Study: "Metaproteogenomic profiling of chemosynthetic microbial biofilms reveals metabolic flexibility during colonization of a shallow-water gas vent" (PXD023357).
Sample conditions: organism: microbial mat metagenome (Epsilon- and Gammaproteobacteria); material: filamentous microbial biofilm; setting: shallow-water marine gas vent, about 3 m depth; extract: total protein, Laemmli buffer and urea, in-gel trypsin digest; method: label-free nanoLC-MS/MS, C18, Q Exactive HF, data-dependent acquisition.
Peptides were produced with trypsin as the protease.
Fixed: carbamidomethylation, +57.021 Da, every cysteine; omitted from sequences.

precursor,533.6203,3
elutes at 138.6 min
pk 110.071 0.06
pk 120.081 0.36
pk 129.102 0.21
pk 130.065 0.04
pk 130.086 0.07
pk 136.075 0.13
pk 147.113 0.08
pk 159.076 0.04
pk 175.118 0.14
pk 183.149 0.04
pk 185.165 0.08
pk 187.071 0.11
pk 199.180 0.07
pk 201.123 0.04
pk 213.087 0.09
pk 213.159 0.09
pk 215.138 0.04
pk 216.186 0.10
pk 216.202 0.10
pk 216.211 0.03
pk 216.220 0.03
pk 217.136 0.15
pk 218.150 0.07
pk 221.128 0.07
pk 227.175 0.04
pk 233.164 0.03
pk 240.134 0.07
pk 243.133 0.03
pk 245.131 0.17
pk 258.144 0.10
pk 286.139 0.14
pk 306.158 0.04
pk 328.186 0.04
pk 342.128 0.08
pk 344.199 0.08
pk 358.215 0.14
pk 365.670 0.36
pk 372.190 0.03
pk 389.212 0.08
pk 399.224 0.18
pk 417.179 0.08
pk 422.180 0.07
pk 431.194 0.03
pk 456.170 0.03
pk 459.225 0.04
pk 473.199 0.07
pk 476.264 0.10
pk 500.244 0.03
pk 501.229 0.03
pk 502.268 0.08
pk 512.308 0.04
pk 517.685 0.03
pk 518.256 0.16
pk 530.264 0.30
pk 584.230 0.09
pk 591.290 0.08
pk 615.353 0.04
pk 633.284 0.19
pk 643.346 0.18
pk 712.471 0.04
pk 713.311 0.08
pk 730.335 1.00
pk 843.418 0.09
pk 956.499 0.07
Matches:
1. ADVIMILLPDENQK 99%
Modified residues: none
Molecular formula: C70H119N17O23S
Theoretical neutral mass: 1597.8385 Da
Explained intensity: 71%
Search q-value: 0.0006
Observed mass: 1597.839 Da
Order taken from the database: A1-D2, N12-Q13
Peak assignments: [(129.102, "y1-H2O"), (130.086, "y1-NH3"), (147.113, "y1"), (159.076, "a2"), (185.165, "internal VI-CO"), (187.071, "b2"), (199.180, "internal IL-CO"), (213.087, "internal PD"), (213.159, "internal VI"), (217.136, "internal IM-CO"), (227.175, "internal IL"), (245.131, "internal IM"), (258.144, "a3"), (286.139, "b3"), (328.186, "internal DVI"), (342.128, "internal PDE"), (344.199, "internal VIM"), (358.215, "internal IMI"), (365.670, "y6^2"), (372.190, "y3-NH3"), (389.212, "y3"), (399.224, "b4"), (456.170, "internal PDEN"), (459.225, "internal DVIM"), (500.244, "y4-H2O"), (501.229, "y4-NH3"), (502.268, "a5"), (518.256, "y4"), (530.264, "b5"), (584.230, "internal PDENQ"), (615.353, "a6"), (633.284, "y5"), (643.346, "b6"), (713.311, "y6-NH3"), (730.335, "y6"), (843.418, "y7"), (956.499, "y8")]